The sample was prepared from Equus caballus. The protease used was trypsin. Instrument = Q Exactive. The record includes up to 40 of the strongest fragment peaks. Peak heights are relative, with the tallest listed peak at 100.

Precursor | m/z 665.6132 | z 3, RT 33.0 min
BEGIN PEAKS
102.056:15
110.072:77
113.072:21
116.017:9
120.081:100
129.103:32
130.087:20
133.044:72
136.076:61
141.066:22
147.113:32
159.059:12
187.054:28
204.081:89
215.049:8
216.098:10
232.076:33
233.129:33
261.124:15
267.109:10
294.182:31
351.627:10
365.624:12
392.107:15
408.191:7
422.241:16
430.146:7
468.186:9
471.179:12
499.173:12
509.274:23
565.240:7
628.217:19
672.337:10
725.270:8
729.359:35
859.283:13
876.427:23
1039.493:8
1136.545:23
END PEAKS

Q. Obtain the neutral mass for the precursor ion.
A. With 1.00728 as the proton mass, (m/z − 1.00728) × 3 = 1993.818 Da.

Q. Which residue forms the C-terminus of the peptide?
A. Lysine (K)

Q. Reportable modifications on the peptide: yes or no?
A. Yes. What should be reported: carbamidomethylation on C1 and carbamidomethylation on C3.

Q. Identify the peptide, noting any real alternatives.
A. C[Carbamidomethyl]AC[Carbamidomethyl]SNHEPYFGYSGAFK [0.99]

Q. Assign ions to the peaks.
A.
| m/z | ion |
|---|---|
| 102.056 | Imm-E |
| 110.072 | Imm-H |
| 120.081 | Imm-F |
| 129.103 | y_1-H2O |
| 130.087 | y_1-NH3 |
| 133.044 | a_1 |
| 136.076 | Imm-Y |
| 147.113 | y_1 |
| 204.081 | a_2 |
| 216.098 | int(SGA) |
| 232.076 | b_2 |
| 233.129 | int(PY-CO) |
| 261.124 | int(PY) |
| 267.109 | int(HE) |
| 294.182 | y_2 |
| 365.624 | b_6^2 |
| 392.107 | b_3 |
| 408.191 | int(PYF) |
| 422.241 | y_4 |
| 430.146 | b_7^2 |
| 468.186 | int(SNHE) |
| 499.173 | int(C[Carbamidomethyl]SNH) |
| 509.274 | y_5 |
| 672.337 | y_6 |
| 729.359 | y_7 |
| 859.283 | b_7 |
| 876.427 | y_8 |
| 1039.493 | y_9 |
| 1136.545 | y_10 |

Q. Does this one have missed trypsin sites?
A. Missed cleavages: none.

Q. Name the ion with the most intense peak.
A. Peak m/z 120.081 -> Imm-F: the immonium ion of phenylalanine.